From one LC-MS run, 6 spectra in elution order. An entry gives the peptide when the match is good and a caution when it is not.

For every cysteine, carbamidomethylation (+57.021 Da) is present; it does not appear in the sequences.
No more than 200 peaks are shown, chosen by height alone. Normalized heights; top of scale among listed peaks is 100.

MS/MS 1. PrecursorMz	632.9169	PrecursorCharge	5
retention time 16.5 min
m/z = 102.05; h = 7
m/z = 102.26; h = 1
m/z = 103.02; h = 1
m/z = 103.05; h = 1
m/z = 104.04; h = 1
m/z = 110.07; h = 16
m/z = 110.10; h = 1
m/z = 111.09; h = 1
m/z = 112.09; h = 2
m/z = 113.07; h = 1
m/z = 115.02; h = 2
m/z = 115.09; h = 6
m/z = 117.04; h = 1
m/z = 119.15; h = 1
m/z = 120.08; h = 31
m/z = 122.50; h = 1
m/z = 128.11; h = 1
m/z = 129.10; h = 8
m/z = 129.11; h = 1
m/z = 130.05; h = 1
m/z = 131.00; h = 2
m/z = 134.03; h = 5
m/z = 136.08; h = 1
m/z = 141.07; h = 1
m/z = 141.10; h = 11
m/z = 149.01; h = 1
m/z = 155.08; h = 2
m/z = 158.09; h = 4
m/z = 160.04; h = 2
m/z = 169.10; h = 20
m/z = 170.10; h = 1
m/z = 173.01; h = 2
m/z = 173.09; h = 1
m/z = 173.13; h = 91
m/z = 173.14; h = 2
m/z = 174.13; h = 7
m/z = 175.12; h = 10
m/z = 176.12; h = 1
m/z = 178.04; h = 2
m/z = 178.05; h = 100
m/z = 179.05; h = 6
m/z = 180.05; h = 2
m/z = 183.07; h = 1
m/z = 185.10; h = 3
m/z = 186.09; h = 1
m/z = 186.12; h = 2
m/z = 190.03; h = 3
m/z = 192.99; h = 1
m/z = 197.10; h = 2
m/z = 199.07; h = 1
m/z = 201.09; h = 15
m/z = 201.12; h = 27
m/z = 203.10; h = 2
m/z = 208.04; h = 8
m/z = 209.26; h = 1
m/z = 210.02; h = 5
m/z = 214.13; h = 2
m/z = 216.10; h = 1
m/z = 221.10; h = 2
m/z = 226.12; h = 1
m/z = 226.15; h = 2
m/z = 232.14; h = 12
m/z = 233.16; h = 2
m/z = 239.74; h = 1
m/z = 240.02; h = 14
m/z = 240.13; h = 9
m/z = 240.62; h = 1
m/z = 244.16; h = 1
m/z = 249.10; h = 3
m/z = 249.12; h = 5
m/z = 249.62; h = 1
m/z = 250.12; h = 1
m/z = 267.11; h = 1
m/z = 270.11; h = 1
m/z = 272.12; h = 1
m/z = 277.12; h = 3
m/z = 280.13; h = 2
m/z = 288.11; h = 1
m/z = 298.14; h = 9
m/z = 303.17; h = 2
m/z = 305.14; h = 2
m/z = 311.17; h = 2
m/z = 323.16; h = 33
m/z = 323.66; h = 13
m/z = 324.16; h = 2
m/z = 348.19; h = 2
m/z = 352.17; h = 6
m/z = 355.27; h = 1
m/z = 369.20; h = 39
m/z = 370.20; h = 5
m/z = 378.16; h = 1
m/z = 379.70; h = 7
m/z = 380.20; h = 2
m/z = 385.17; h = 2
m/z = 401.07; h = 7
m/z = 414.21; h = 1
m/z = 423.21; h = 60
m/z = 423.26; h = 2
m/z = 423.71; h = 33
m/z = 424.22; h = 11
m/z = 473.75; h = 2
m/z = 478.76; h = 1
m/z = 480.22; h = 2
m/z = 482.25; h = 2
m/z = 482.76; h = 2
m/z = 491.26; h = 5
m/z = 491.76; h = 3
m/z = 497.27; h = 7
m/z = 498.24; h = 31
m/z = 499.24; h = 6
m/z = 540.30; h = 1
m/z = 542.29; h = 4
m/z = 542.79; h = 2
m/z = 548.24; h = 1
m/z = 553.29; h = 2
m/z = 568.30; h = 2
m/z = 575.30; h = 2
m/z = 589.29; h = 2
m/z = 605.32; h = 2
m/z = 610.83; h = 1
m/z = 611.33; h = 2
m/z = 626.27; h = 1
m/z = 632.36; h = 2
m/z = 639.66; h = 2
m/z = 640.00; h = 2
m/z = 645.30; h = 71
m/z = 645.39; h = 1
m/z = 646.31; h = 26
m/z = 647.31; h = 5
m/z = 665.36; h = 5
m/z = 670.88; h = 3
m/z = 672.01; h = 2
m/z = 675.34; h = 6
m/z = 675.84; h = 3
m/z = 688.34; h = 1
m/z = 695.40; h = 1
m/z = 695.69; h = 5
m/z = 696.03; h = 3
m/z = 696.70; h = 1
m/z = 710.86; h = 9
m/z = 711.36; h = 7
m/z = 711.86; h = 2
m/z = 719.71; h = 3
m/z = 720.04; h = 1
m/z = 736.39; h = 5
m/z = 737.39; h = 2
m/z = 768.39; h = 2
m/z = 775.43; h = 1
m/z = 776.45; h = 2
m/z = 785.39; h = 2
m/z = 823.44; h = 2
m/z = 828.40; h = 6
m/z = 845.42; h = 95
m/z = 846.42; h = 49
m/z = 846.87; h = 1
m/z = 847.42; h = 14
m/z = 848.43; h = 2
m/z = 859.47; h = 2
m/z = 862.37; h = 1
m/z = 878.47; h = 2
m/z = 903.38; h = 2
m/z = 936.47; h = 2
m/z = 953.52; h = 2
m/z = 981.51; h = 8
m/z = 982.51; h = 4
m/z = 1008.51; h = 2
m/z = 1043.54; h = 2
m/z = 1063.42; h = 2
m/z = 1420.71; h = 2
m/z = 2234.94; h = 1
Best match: GRKPQQQSAPAAEAPKAEAPAAAAPAESTGTEA at M+1
Confidence: highly likely
Runners-up: none close
Peak assignments: 102.05 (imm E), 112.09 (imm R-NH3), 197.10 (b2-NH3), 201.09 (y2-H2O), 214.13 (b2), 482.25 (b9-H2O++), 482.76 (b9-H2O++ isotope), 491.26 (b9++), 491.76 (b9++ isotope), 575.30 (b11++), 610.83 (b12++), 611.33 (b12++ isotope), 639.66 (b19+++), 640.00 (b19+++ isotope), 672.01 (b20+++), 675.34 (b13++), 675.84 (b13++ isotope), 695.69 (b21+++), 696.03 (b21+++ isotope), 710.86 (b14++), 711.36 (b14++ isotope), 711.86 (b14++ 2nd isotope), 823.44 (b7), 862.37 (y9), 981.51 (b9), 982.51 (b9 isotope), 1420.71 (b14)

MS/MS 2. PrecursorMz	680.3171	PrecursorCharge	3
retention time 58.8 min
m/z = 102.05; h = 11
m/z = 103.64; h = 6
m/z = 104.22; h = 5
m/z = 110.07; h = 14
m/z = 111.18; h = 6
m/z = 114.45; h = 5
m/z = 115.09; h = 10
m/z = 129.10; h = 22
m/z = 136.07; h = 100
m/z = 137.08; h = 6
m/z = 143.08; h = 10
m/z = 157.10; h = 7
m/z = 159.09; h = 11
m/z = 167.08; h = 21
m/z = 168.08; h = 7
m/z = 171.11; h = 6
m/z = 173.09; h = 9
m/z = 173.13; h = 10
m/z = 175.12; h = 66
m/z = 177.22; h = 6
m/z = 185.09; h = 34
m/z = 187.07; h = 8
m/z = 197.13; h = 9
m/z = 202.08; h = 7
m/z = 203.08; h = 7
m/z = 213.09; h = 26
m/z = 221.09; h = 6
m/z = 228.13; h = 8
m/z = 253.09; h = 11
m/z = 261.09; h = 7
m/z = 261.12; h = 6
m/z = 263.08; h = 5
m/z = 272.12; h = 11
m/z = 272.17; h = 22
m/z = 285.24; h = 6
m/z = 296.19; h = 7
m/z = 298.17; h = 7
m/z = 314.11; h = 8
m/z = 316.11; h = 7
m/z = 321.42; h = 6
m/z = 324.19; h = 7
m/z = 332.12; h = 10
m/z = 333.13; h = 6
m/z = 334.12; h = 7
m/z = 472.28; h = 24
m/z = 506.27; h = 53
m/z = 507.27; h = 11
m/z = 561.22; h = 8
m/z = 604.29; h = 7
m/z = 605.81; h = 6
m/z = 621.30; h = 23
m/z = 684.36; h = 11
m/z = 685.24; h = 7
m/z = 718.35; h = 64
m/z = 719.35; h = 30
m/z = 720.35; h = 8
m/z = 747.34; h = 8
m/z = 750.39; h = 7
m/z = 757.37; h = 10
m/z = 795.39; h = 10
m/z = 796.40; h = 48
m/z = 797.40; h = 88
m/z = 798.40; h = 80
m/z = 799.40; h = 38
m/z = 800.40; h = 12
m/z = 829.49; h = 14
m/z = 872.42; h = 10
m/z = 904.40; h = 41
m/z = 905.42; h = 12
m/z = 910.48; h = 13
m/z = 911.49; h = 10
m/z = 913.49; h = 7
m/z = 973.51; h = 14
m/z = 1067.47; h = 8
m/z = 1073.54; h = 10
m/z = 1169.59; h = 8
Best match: SGGSSNAPSLLYGEPDMTVR at M+1
Confidence: highly likely
Runners-up: none close
Peak assignments: 102.05 (imm E), 136.07 (imm Y), 137.08 (imm Y isotope), 175.12 (y1), 202.08 (b3), 298.17 (internal-PSL), 506.27 (y4), 507.27 (y4 isotope), 561.22 (b7), 621.30 (y5), 718.35 (y6), 719.35 (y6 isotope), 720.35 (y6 2nd isotope), 904.40 (y8), 1067.47 (y9)

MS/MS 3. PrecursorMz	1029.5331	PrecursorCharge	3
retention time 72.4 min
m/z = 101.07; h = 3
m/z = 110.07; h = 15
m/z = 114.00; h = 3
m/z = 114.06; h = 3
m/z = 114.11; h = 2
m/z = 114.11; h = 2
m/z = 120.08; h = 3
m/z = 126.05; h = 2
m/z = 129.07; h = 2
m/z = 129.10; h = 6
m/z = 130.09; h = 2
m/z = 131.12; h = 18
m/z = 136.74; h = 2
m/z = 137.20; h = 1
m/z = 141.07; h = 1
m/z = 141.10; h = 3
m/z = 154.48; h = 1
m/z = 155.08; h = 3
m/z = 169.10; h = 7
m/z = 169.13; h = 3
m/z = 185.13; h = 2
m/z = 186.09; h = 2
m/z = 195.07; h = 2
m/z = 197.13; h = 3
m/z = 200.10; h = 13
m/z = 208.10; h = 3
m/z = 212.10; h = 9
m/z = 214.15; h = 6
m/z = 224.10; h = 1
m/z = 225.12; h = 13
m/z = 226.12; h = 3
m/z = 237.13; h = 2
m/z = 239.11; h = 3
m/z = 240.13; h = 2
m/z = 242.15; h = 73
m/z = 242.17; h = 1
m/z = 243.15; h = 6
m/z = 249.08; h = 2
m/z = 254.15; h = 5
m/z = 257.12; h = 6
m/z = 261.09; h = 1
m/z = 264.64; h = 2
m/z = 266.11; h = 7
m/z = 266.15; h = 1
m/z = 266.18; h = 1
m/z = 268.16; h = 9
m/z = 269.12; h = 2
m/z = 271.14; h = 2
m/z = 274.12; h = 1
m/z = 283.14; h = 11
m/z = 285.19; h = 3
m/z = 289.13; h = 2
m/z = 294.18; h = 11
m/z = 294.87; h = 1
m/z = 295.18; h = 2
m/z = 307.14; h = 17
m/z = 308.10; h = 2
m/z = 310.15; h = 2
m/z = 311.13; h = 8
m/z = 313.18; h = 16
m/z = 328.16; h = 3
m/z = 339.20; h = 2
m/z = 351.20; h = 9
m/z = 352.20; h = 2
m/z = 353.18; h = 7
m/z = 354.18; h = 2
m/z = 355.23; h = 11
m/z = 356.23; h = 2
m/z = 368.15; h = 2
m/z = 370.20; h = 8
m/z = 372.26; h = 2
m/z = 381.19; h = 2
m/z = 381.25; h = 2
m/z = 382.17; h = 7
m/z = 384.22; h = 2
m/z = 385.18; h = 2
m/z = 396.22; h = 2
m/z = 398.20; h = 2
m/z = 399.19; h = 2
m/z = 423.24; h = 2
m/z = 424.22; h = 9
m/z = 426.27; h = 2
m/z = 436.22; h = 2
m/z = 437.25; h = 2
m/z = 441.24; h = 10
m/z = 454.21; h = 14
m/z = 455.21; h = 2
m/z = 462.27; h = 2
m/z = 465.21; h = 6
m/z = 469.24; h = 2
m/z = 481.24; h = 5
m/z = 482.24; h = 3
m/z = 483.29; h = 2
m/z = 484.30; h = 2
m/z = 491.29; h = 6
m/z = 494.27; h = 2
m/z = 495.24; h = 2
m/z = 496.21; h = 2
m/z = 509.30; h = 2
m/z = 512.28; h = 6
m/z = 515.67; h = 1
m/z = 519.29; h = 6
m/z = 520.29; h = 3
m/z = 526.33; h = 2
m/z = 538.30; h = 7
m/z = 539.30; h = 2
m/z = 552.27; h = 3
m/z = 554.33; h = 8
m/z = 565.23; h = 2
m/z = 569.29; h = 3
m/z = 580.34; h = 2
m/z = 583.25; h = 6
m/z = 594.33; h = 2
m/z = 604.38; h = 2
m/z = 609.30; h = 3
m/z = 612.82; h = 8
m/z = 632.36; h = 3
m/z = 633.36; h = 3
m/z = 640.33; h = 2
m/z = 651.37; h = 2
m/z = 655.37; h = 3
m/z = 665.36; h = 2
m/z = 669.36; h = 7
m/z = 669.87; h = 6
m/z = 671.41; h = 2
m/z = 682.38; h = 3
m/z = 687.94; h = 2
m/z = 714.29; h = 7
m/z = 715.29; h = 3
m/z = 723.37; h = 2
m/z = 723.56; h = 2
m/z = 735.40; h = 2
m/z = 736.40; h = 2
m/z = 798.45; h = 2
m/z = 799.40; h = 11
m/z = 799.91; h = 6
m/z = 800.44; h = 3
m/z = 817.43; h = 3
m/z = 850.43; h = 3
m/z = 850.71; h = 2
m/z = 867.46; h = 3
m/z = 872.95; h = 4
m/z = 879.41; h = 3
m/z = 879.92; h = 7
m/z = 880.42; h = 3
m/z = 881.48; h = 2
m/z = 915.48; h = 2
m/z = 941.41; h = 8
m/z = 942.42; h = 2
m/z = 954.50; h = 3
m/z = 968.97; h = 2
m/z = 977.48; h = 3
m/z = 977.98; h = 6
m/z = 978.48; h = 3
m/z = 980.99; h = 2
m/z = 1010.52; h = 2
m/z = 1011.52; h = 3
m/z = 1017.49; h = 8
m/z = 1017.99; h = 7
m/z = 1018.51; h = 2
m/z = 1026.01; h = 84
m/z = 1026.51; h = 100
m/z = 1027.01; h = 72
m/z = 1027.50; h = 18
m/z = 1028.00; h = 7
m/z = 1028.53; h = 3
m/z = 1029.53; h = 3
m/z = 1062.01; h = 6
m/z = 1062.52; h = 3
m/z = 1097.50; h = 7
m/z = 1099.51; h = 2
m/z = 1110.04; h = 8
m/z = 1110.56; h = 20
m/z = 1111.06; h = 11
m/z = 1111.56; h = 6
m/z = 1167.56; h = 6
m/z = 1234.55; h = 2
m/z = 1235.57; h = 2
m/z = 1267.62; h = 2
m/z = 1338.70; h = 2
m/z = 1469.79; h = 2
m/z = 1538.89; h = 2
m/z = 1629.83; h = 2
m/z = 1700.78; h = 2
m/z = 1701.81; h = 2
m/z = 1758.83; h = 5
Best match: LQIQAGAANPAPPVGPALGQHGVNIMEFCK at M+1
Confidence: about even
Runners-up: LQIQAGAANPAPPVGPALGQ[Deamidated]HGVNIMEFCK (less likely)
Peak assignments (best match): 101.07 (imm Q), 110.07 (imm H), 120.08 (imm F), 129.07 (internal-AG), 129.10 (y1-H2O), 130.09 (y1-NH3), 141.10 (internal-PA-CO), 155.08 (internal-GP), 169.10 (internal-PA), 169.13 (internal-PV-CO), 185.13 (internal-AL), 186.09 (internal-AN), 197.13 (internal-PV), 200.10 (internal-QA), 212.10 (internal-NP), 214.15 (a2), 225.12 (b2-NH3), 226.12 (internal-GPA), 242.15 (b2), 243.15 (b2 isotope), 254.15 (internal-PVG), 257.12 (internal-QAG), 261.09 (internal-ME), 271.14 (internal-GVN), 283.14 (internal-ANP), 289.13 (y2-H2O), 294.18 (internal-PPV), 307.14 (y2), 308.10 (internal-FC), 313.18 (internal-IQA), 328.16 (internal-QAGA), 339.20 (internal-GPAL), 351.20 (internal-PPVG), 354.18 (internal-AANP), 355.23 (b3), 370.20 (internal-QIQ), 384.22 (internal-GVNI), 441.24 (internal-QIQA), 454.21 (y3), 455.21 (y3 isotope), 483.29 (b4), 519.29 (internal-PAPPVG), 520.29 (internal-PAPPVG isotope), 526.33 (a5), 554.33 (b5), 565.23 (y4-H2O), 583.25 (y4), 665.36 (b7-NH3), 682.38 (b7), 714.29 (y5), 715.29 (y5 isotope), 850.43 (b9-NH3), 867.46 (b9), 879.41 (y16++), 879.92 (y16++ isotope), 880.42 (y16++ 2nd isotope), 941.41 (y7), 942.42 (y7 isotope), 968.97 (y18-NH3++), 977.48 (y18++), 977.98 (y18++ isotope), 978.48 (y18++ 2nd isotope), 1017.49 (y19-NH3++), 1017.99 (y19-NH3++ isotope), 1026.01 (y19++), 1026.51 (y19++ isotope), 1027.01 (y19++ 2nd isotope), 1027.50 (y19++ 3rd isotope), 1097.50 (y9), 1110.04 (y21++)

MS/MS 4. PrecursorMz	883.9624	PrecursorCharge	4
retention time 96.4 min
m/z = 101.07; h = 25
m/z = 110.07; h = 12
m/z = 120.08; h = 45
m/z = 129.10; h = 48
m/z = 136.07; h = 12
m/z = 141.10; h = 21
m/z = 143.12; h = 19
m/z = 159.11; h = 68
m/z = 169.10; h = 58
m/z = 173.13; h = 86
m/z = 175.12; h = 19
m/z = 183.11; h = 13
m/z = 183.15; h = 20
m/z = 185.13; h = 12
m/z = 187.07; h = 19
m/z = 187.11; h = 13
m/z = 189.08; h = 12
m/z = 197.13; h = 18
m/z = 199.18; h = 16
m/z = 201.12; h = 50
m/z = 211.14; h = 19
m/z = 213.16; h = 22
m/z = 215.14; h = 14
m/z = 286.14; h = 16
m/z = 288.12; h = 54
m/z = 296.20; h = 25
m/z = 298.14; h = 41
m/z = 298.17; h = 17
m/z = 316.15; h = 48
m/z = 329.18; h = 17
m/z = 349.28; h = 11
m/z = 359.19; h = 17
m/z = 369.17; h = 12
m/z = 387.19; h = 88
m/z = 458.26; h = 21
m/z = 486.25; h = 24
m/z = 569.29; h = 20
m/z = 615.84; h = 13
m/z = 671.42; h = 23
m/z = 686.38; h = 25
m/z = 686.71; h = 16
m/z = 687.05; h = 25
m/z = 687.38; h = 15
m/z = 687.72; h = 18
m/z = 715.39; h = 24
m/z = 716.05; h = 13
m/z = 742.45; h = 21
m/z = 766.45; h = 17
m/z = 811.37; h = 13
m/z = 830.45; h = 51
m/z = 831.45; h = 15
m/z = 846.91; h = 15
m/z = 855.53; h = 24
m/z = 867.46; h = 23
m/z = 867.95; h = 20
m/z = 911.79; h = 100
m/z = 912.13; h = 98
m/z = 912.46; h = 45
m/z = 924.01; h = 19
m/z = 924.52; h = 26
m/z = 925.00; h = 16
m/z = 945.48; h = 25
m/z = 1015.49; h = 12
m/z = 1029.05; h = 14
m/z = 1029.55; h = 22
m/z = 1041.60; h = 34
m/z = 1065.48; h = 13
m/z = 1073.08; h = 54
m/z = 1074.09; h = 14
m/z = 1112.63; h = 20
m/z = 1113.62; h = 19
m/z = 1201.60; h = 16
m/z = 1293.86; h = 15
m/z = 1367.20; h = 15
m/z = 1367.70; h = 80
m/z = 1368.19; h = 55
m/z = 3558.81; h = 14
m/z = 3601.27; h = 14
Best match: VTDAVITVPAYFNDAERQATKEAGEIAGLNVLR at M+1
Confidence: highly likely
Runners-up: none close
Peak assignments: 101.07 (imm Q), 120.08 (imm F), 136.07 (imm Y), 173.13 (a2), 175.12 (y1), 183.11 (b2-H2O), 201.12 (b2), 286.14 (internal-DAV), 288.12 (internal-TDA), 298.14 (b3-H2O), 298.17 (internal-TVP), 316.15 (b3), 329.18 (internal-KEA), 359.19 (a4), 369.17 (b4-H2O), 387.19 (b4), 458.26 (a5), 486.25 (b5), 671.42 (y6), 742.45 (y7), 855.53 (y8), 911.79 (y25+++), 912.13 (y25+++ isotope), 912.46 (y25+++ 2nd isotope), 1041.60 (y10), 1112.63 (y11), 1201.60 (y22++), 1367.20 (y25++), 1367.70 (y25++ isotope)

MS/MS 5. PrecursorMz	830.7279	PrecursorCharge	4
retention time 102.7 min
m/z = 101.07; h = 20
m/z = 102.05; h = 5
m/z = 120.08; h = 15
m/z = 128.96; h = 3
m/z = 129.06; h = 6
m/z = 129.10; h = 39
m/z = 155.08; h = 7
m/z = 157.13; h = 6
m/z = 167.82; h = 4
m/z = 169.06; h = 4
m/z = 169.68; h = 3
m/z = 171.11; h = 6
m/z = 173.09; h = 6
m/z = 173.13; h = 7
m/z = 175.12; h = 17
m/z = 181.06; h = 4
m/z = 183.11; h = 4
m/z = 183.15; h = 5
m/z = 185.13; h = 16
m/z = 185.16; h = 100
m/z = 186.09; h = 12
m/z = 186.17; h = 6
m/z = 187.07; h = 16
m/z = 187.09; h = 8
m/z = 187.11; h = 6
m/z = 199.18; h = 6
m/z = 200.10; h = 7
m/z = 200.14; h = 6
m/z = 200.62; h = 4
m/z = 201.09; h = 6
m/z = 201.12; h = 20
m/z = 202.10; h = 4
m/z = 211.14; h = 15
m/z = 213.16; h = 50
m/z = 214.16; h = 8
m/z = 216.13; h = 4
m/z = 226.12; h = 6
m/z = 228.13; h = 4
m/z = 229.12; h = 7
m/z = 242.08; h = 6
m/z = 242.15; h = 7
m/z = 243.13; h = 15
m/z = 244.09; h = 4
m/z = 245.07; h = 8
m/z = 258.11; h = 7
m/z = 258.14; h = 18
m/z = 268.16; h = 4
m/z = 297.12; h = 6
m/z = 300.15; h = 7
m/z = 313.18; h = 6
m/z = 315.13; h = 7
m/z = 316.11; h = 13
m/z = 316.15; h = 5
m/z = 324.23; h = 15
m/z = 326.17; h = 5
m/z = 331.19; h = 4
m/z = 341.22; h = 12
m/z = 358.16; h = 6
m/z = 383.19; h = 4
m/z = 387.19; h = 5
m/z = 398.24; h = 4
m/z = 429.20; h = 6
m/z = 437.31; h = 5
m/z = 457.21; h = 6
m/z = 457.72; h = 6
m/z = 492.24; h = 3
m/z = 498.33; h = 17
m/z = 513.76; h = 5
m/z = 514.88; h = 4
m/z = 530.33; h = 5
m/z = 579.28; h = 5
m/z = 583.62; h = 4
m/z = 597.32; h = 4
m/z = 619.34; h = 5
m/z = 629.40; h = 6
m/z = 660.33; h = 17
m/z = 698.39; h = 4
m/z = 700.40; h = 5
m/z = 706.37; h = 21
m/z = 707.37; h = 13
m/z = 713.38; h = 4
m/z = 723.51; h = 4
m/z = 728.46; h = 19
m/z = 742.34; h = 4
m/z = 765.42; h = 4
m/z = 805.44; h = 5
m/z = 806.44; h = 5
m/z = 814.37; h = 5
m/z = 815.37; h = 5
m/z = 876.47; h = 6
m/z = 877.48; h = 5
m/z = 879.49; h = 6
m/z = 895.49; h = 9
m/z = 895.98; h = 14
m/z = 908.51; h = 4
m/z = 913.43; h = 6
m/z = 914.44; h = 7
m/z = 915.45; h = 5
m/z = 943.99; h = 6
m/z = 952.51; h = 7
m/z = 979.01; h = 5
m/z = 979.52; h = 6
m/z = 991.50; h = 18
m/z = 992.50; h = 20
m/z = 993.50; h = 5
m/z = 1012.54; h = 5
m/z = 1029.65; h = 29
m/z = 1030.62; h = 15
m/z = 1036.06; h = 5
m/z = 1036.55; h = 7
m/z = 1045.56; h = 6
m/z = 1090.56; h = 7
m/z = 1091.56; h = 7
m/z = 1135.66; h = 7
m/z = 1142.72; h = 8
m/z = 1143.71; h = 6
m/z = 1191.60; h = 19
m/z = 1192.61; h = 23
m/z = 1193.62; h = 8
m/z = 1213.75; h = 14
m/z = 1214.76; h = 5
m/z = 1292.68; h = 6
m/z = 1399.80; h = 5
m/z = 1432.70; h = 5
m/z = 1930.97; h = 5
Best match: VIQANASKPLLIIAEDLEGEALSTLVVNKIR at M+2
Confidence: highly likely
Runners-up: none close
Peak assignments: 101.07 (imm Q), 102.05 (imm E), 175.12 (y1), 185.16 (a2), 186.17 (a2 isotope), 200.14 (y3-NH3++), 213.16 (b2), 214.16 (b2 isotope), 258.11 (internal-GEA), 300.15 (internal-LEG), 313.18 (internal-IQA), 316.11 (internal-AED), 324.23 (internal-PLL), 341.22 (b3), 358.16 (internal-EDL), 429.20 (internal-IAED), 437.31 (internal-PLLI), 530.33 (y4), 597.32 (b6), 629.40 (y5), 700.40 (y13++), 728.46 (y6), 979.01 (y18++), 979.52 (b19-H2O++), 1029.65 (y9), 1135.66 (b11), 1142.72 (y10), 1213.75 (y11), 1214.76 (y11 isotope), 1399.80 (y13)

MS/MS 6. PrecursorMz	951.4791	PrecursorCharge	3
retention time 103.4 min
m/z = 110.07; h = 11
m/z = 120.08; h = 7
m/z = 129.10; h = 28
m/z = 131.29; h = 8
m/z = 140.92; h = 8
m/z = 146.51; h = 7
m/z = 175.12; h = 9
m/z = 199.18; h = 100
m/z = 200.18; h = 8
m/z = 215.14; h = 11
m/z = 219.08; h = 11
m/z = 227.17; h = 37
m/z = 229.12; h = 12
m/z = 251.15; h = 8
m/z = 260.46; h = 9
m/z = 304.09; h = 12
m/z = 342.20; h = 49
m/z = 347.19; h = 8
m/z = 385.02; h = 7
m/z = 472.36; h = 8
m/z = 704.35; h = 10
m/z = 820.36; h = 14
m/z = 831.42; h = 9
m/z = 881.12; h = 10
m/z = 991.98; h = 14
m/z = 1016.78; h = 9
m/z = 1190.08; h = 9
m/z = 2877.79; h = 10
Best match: ILDMGDLLTLIEQAEKTFSQEEAEK at M+1
Confidence: about even
Runners-up: none close
Peak assignments: 120.08 (imm F), 129.10 (y1-H2O), 199.18 (a2), 200.18 (a2 isotope), 215.14 (internal-LT), 227.17 (b2), 229.12 (internal-LD), 304.09 (internal-DMG), 342.20 (b3), 347.19 (y3), 820.36 (y7), 1190.08 (y21++)

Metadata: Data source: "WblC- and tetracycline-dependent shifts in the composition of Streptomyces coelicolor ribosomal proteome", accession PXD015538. The sample originates from Streptomyces coelicolor A3(2). The study tests whether the antibiotic-responsive transcription factor WblC (WhiB7) changes the protein composition of ribosomes during tetracycline stress in Streptomyces coelicolor. 70S ribosome fractions from untreated wild type, tetracycline-treated wild type and tetracycline-treated ΔwblC cells were compared by label-free quantitative proteomics. Sample details: strain: A3(2); material: 70S ribosome fraction; genotype: wild type; treatment: untreated. The sample was digested using trypsin. These are HCD spectra acquired on Q Exactive.